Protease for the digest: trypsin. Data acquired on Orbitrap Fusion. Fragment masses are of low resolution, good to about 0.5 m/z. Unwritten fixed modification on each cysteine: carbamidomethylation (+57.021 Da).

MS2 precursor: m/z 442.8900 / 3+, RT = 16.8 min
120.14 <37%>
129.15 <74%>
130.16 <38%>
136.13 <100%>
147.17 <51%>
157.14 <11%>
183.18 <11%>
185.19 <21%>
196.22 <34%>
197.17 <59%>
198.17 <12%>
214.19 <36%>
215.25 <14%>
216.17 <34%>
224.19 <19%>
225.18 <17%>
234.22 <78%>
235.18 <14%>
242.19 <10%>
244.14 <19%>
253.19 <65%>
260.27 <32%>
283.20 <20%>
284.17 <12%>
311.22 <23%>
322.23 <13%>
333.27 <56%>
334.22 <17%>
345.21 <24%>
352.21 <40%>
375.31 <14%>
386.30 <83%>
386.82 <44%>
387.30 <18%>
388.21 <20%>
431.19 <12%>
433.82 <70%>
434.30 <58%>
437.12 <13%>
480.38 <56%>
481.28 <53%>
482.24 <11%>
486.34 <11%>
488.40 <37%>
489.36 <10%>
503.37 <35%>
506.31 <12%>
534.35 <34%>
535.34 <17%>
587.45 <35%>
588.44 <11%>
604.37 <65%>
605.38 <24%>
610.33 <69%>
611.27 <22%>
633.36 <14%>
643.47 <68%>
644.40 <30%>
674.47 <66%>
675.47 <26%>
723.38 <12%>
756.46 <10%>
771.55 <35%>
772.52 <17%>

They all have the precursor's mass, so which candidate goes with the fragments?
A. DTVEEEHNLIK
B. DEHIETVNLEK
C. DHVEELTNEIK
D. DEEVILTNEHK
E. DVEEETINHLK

Answer: C
Counting the matched b and y ions gives 6 for A, 3 for B, 12 for C, 2 for D and 5 for E.

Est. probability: 99%
Peaks accounted for:
129.15 → y1-H2O
147.17 → y1
253.19 → b2
260.27 → y2
352.21 → b3
437.12 → prec-H2O^3+
486.34 → y4-NH3
488.40 → y8^2+
503.37 → y4
534.35 → b9^2+
604.37 → y5
605.38 → y5 M+1
610.33 → b5
611.27 → b5 M+1
723.38 → b6